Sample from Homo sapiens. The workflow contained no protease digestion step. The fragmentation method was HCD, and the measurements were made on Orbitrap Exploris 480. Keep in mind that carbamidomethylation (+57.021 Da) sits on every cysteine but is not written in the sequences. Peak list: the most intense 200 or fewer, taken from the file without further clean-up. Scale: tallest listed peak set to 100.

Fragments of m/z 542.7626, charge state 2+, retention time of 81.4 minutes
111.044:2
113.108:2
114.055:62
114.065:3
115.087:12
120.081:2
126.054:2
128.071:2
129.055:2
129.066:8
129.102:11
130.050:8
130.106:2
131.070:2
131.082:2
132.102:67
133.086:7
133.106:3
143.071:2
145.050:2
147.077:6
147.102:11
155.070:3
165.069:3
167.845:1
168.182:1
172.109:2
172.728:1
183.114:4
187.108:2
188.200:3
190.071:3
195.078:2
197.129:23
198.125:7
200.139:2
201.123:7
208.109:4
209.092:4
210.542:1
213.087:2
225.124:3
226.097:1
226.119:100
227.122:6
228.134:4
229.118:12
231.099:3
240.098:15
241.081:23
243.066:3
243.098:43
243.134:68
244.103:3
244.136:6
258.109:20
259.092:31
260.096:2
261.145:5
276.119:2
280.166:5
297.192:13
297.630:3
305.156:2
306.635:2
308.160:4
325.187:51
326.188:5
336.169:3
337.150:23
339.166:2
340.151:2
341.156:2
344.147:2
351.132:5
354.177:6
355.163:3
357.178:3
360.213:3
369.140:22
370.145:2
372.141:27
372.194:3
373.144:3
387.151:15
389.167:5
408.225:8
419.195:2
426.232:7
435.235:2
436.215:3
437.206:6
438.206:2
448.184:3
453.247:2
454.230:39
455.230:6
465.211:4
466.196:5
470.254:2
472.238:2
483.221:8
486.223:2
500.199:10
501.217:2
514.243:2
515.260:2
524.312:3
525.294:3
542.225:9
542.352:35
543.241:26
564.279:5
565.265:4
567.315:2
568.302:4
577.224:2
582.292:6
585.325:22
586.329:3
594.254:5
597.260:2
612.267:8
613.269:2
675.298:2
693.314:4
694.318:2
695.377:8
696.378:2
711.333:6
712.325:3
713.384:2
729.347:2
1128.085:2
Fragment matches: 132.102 -> y1 +L, 261.145 -> y2 +E, 360.213 -> y3 +V, 585.325 -> y5 +PQ, 713.384 -> y6 +Q, 114.055 -> b1 +[Acetyl]-A, 243.098 -> b2 +E, 372.141 -> b3 +E, 500.199 -> b4 +Q, 243.134 -> y2-H2O, 567.315 -> y5-H2O, 568.302 -> y5-NH3, 695.377 -> y6-H2O, 344.147 -> a3, 325.187 -> PQV internal, 337.150 -> EQP-H2O internal, 339.166 -> QVE-H2O internal, 354.177 -> QPQ internal, 355.163 -> EQP internal, 357.178 -> QVE internal, 369.140 -> EEQ-H2O internal, 387.151 -> EEQ internal, 453.247 -> QPQV internal, 454.230 -> PQVE internal, 483.221 -> EQPQ internal, 133.106 -> y1 isotope, 244.103 -> b2 isotope, 244.136 -> y2-H2O isotope, 326.188 -> PQV internal isotope, 370.145 -> EEQ-H2O internal isotope, 373.144 -> b3 isotope, 455.230 -> PQVE internal isotope, 586.329 -> y5 isotope, 696.378 -> y6-H2O isotope
ID: [Acetyl]-AEEQPQVEL, probability 0.99
PTMs: acetylation on the N-terminus | Molecular formula: C46H73N11O19 | Theoretical neutral mass: 1083.5084 Da | Matched intensity: 46% | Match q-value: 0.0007 | From protein: Chloride intracellular channel protein 1 (CLIC1, O00299) | Position in protein: 2-10